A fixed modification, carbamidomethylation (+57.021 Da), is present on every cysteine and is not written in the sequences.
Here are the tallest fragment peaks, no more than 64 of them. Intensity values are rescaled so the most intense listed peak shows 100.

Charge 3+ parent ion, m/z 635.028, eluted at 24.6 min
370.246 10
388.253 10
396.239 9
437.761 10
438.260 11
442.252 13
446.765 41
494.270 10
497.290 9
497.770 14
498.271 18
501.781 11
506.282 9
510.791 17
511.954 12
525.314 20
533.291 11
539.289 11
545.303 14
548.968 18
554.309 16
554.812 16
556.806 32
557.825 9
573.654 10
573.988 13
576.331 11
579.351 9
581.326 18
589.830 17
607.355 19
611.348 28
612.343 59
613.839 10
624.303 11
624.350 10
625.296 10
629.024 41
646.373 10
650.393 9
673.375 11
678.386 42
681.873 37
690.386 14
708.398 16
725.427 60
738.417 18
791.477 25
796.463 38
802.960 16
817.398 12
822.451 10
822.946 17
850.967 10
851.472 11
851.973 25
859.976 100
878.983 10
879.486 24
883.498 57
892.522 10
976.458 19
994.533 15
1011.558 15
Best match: AIDKLHLTQSALSHQLK
Chance of being right: 0.99
Modified residues: none; Theoretical neutral mass: 1902.0687 Da; Intensity explained: 75%; Precursor neutral mass: 1902.062 Da; Residues whose order the peaks leave open: D3-K4
Fragment matches:
388.253: y3
525.314: y4
612.343: y5
725.427: y6
796.463: y7
883.498: y8
442.252: y8^2
1011.558: y9
506.282: y9^2
556.806: y10^2
681.873: y12^2
738.417: y13^2
859.976: y15^2
573.654: y15^3
611.348: y16^3
678.386: b6
791.477: b7
396.239: b7^2
892.522: b8
446.765: b8^2
510.791: b9^2
554.309: b10^2
589.830: b11^2
646.373: b12^2
822.451: b15^2
878.983: b16^2
370.246: y3-H2O
708.398: y6-NH3
994.533: y9-NH3
497.770: y9-NH3^2
850.967: y15-H2O^2
851.472: y15-NH3^2
437.761: b8-H2O^2
501.781: b9-H2O^2
545.303: b10-H2O^2
650.393: a6
629.024: precursor-H2O^3
494.270: internal DKLH
438.260: b8-H2O^2 isotope
554.812: b10^2 isotope
573.988: y15^3 isotope
822.946: b15^2 isotope

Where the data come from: The biological material was derived from Flavobacterium sp. F52. The proteins were cleaved with trypsin. Data acquired on Orbitrap Fusion.